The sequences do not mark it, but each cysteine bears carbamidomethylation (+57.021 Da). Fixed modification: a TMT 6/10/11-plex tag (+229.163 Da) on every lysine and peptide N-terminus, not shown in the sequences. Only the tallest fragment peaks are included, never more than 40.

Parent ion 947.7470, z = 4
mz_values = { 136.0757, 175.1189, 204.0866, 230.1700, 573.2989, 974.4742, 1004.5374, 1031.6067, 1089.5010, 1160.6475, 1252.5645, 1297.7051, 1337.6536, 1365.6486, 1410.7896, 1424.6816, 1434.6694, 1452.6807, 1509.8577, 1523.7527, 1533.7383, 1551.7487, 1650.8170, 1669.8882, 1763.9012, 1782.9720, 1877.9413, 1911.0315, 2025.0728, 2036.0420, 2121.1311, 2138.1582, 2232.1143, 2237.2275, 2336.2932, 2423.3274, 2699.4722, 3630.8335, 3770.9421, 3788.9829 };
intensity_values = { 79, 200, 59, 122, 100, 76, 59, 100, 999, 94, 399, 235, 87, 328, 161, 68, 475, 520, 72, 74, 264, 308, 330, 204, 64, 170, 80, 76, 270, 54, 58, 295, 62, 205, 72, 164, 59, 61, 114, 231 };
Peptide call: RMPCAEDYLSVVLNQLCVLHEKTPVSDR, probability 0.99
PTMs: only the fixed ones
Chemical formula: C158[13C]8H273N43[15N]2O49S3
Monoisotopic mass: 3786.9625 Da
Mass error: -1.0 ppm
Bond coverage: 18 of 27
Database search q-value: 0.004
Measured neutral mass: 3786.959 Da
Peak identities: y(1) (175.1189) | y(5) (573.2989) | y(7) (1031.6067) | y(8) (1160.6475) | y(9) (1297.7051) | y(10) (1410.7896) | y(11) (1509.8577) | y(12) (1669.8882) | y(13) (1782.9720) | y(14) (1911.0315) | y(15) (2025.0728) | y(16) (2138.1582) | y(17) (2237.2275) | y(18) (2336.2932) | y(19) (2423.3274) | y(21) (2699.4722) | b(6) (974.4742) | b(7) (1089.5010) | b(8) (1252.5645) | b(9) (1365.6486) | b(10) (1452.6807) | b(11) (1551.7487) | b(12) (1650.8170) | b(13) (1763.9012) | b(14) (1877.9413) | y(16)-NH3 (2121.1311) | b(10)-H2O (1434.6694) | b(11)-H2O (1533.7383) | a(9) (1337.6536) | a(10) (1424.6816) | a(11) (1523.7527) | imm(Y) (136.0757) | tag ion (230.1700)

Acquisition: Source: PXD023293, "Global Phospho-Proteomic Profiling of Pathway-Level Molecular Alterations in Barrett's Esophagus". Organism: Homo sapiens. Experimental condition: material: esophageal biopsy; multiplexed: Barrett's esophagus, paired adjacent normal and non-Barrett's control biopsies. The digestion used trypsin. Run on Q Exactive HF-X. Multiply charged fragments may be listed at their singly charged m/z, since the data were charge-deconvoluted.